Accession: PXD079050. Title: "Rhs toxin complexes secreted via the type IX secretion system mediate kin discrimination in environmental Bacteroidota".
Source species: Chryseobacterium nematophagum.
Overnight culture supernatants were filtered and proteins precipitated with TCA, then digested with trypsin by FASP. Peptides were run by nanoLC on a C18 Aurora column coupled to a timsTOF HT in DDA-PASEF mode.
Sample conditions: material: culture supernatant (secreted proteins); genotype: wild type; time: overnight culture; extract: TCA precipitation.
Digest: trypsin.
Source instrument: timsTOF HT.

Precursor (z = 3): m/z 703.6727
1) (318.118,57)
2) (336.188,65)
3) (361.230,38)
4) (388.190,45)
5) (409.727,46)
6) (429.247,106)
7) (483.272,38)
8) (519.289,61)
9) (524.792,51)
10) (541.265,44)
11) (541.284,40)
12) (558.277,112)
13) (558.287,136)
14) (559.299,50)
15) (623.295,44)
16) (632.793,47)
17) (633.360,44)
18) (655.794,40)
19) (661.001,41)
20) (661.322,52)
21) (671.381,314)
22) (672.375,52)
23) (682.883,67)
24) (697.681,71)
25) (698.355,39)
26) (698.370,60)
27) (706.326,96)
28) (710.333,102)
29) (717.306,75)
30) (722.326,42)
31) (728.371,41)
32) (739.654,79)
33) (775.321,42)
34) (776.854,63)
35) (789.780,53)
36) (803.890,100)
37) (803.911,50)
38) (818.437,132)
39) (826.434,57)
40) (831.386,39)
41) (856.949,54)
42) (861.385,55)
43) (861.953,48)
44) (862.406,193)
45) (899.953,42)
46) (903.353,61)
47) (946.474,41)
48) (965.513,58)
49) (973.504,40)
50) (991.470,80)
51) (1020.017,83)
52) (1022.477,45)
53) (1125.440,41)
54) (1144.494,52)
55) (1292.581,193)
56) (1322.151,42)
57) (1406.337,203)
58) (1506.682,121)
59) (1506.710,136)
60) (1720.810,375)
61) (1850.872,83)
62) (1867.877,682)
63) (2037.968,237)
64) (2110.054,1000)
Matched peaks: y5 = 429.247; y6 = 558.287; y7 = 671.381; y7++ = 336.188; y8 = 818.437; y8++ = 409.727; y9 = 965.513; y13++ = 710.333; y14 = 1506.710; y16 = 1720.810; y17 = 1867.877; y17+++ = 623.295; y19 = 2037.968; b11 = 1144.494; y6-NH3 = 541.265; y12-H2O++ = 632.793; y17-NH3 = 1850.872; parent-H2O+++ = 697.681
Leading candidate: AGLFDVSHMGQ[Deamidated]FFIEGPGAK
Chance of being right: 90%
Competing matches: none
PTMs: deamidation on Q11; Error: -3.5 ppm; Intensity explained: 41%; Bonds covered: 10 of 19; Observed mass: 2107.996 Da; Order not fixed by the main ion series: G2-L3, D5-V6, H8-Q11, G16-K20